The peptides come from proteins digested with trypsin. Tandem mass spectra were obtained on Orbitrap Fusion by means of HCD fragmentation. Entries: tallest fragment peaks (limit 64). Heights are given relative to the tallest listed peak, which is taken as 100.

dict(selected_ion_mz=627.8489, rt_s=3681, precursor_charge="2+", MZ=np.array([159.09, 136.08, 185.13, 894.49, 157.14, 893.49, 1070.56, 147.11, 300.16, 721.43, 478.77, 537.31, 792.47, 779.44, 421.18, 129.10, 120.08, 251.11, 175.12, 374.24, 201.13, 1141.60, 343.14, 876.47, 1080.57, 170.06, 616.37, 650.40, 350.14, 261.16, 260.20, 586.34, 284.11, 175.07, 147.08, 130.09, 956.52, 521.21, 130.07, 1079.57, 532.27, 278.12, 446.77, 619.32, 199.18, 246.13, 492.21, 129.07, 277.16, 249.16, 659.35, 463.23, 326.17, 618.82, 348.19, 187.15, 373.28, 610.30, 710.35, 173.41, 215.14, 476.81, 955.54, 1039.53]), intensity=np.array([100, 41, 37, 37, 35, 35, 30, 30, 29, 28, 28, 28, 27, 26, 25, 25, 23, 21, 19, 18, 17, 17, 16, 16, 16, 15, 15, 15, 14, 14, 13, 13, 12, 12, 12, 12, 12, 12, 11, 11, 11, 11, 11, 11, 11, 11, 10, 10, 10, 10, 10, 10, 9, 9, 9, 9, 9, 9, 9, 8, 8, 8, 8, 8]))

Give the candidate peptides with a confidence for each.
IADYAAIYLNK [99%]

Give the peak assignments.
136.08 -> imm Y, 185.13 -> b2, 157.14 -> a2, 1070.56 -> y9, 147.11 -> y1, 300.16 -> b3, 721.43 -> y6, 537.31 -> y4, 792.47 -> y7, 421.18 -> int(ADYA), 129.10 -> y1-18, 374.24 -> y3, 1141.60 -> y10, 650.40 -> y5, 350.14 -> int(ADY), 261.16 -> y2, 130.09 -> y1-17, 463.23 -> b4, 348.19 -> int(AIY), 955.54 -> y8
Apparently also in the isolation window: SSWNYNEILK/2 at m/z 627.32, with 175.07 -> b2, 260.20 -> y2, 373.28 -> y3, 616.37 -> y5, 779.44 -> y6, 893.49 -> y7, 1079.57 -> y8